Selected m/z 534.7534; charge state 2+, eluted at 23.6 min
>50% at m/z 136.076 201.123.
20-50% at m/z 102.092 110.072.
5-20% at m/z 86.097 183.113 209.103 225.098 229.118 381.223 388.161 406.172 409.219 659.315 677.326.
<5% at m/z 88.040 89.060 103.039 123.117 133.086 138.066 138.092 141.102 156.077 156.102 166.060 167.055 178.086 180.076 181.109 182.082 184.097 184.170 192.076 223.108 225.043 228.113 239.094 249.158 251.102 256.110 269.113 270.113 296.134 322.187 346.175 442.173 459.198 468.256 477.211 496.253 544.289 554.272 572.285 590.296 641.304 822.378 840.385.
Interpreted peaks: 86.10 imm(L/I) | 88.04 a(1) | 110.07 imm(H) | 136.08 imm(Y) | 181.11 internal AH-CO | 182.08 y(1) | 201.12 a(2) | 209.10 internal AH | 225.10 internal HS | 229.12 b(2) | 251.10 y(2)-H2O | 269.11 y(2) | 296.13 internal AHS | 322.19 internal LAH | 388.16 y(3)-H2O | 406.17 y(3) | 409.22 internal SLAH | 459.20 y(4)-H2O | 477.21 y(4) | 572.29 y(5)-H2O | 590.30 y(5) | 659.32 y(6)-H2O | 677.33 y(6) | 822.38 y(7)-H2O | 840.39 y(7)
ID: DLYSLAHSY - very high, 99%
Theoretical neutral mass: 1067.4924 Da; Precursor error: -0.1 ppm; Backbone bonds with an ion: 7 of 8; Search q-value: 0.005; Protein's organism: Homo sapiens; Precursor neutral mass: 1067.492 Da; Order taken from the database: D1-L2

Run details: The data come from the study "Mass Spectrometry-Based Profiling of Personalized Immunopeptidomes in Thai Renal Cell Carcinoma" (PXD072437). This sample is of Homo sapiens origin. Sample details: material: kidney tumour tissue; clinical group: renal cell carcinoma; extract: HLA class I immunopeptides (W6/32 immunoprecipitation); fraction: 4. No protease was used to prepare these peptides. Data were collected on Q Exactive HF.